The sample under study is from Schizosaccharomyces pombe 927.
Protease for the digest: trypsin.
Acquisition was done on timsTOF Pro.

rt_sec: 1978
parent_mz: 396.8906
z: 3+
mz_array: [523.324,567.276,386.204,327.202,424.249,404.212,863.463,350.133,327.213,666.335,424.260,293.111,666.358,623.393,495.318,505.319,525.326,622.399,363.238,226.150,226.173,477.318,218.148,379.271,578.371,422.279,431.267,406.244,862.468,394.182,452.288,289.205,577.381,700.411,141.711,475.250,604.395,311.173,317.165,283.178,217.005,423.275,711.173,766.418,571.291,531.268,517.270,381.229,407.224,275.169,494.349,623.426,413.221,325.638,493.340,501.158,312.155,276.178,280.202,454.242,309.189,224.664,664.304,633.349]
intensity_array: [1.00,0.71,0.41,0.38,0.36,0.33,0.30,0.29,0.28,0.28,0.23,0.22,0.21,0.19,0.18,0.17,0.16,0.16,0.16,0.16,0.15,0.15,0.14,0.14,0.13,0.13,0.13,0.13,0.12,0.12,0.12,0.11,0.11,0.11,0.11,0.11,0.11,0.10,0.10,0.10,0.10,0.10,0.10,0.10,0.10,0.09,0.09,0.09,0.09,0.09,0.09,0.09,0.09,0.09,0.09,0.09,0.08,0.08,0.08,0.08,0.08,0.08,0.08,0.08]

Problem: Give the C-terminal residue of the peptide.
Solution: K, lysine.

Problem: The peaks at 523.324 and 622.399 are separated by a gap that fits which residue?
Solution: Gap 99.075: valine (V), residue mass 99.068.

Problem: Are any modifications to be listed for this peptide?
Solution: No reportable modification.

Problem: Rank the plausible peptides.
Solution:
#1 TPKPVVYEGAK (prob. 99%)

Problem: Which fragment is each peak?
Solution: b5 (523.324), y5 (567.276), y4-18 (386.204), b3 (327.202), y4 (404.212), int. YEG (350.133), y6 (666.335), b4 (424.260), int. YE (293.111), b5-18 (505.319), b6 (622.399), y2 (218.148), b4-18 (406.244), y8 (862.468), b4-17 (407.224), y3 (275.169), b3-18 (309.189)

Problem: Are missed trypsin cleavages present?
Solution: Missed cleavages: none.

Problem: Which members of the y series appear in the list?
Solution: y2, y3, y4, y5, y6 and y8.

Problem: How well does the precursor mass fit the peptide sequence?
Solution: Calculated m/z 396.8923 implies an error of -4.2 ppm.

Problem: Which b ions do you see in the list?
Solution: b3, b4, b5 and b6.